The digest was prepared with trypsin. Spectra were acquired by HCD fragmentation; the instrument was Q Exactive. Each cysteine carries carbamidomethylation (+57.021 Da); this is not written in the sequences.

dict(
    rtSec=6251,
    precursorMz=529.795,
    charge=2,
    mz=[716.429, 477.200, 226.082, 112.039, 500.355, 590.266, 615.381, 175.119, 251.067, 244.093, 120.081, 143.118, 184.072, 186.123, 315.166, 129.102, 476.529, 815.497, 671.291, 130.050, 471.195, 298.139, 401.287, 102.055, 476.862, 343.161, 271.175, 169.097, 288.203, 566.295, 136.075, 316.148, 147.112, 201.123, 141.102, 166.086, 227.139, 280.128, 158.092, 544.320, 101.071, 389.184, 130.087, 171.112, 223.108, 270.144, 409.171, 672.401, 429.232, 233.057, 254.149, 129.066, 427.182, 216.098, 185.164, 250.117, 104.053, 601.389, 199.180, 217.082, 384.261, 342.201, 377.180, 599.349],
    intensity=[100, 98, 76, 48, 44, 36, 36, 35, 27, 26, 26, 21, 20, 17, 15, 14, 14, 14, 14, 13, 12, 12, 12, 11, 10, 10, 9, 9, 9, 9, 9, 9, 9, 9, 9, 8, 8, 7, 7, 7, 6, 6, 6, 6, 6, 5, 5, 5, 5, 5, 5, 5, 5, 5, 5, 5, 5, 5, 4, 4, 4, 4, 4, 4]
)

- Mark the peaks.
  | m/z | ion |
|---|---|
| 716.429 | y6 |
| 226.082 | b2-H2O |
| 500.355 | y4 |
| 615.381 | y5 |
| 175.119 | y1 |
| 244.093 | b2 |
| 315.166 | a3 |
| 815.497 | y7 |
| 130.050 | b1 |
| 298.139 | VTD-H2O internal |
| 401.287 | y3 |
| 102.055 | a1 |
| 343.161 | b3 |
| 271.175 | y2-NH3 |
| 288.203 | y2 |
| 316.148 | VTD internal |
| 201.123 | VT internal |
| 158.092 | y1-NH3 |
| 429.232 | TDVL internal |
| 427.182 | b4-NH3 |
| 216.098 | a2 |
| 217.082 | TD internal |
| 384.261 | y3-NH3 |

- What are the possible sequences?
  * [Acetyl]-SNVTDVLLR, probability 99%

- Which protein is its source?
  t-SNARE coiled-coil homology domain-containing protein (D9Q98_000648, A0A9D4TZN3), residues 2 to 10.

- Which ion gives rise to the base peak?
  Ion: y6. m/z: 716.429. Corresponds to the last 6 residues (TDVLLR), charge 1+.

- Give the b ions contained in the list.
  b1, b2 and b3.